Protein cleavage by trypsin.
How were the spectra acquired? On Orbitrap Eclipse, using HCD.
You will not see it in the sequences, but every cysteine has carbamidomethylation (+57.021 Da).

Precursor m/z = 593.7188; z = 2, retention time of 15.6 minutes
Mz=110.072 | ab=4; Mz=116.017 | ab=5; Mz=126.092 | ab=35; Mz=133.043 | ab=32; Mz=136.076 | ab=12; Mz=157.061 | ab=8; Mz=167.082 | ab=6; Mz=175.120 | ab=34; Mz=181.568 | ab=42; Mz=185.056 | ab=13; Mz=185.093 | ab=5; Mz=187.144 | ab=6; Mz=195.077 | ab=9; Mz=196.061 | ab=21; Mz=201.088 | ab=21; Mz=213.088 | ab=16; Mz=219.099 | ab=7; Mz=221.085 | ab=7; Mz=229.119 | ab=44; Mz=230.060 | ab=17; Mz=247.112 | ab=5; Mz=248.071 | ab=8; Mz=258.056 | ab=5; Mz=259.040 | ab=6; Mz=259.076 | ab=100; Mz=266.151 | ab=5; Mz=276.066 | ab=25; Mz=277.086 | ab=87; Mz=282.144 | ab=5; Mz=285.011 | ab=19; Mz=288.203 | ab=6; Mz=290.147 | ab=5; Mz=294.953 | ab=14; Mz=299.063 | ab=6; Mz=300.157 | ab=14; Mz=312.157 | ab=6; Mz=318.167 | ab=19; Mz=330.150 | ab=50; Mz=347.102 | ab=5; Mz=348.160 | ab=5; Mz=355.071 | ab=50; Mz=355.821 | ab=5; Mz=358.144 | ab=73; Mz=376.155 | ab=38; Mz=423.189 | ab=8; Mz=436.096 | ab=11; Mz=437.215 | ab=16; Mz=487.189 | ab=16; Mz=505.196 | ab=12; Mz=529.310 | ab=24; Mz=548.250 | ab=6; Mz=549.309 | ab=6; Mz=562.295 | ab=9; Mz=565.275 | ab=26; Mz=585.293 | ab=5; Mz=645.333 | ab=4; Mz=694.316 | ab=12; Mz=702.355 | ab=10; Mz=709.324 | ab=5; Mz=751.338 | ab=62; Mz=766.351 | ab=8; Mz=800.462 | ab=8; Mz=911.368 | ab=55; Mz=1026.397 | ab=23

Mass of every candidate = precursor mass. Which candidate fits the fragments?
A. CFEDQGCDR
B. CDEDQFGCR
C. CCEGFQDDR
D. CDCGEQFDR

Best fit: D

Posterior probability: 99%
Peak labels: a1+ at 133.043, y1+ at 175.120, a2+ at 248.071, b2-H2O+ at 258.056, b2+ at 276.066, y2+ at 290.147, int(CGE) at 347.102, b3+ at 436.096, y3+ at 437.215, y4-NH3+ at 548.250, y4+ at 565.275, y5+ at 694.316, y6+ at 751.338, y7+ at 911.368, y8+ at 1026.397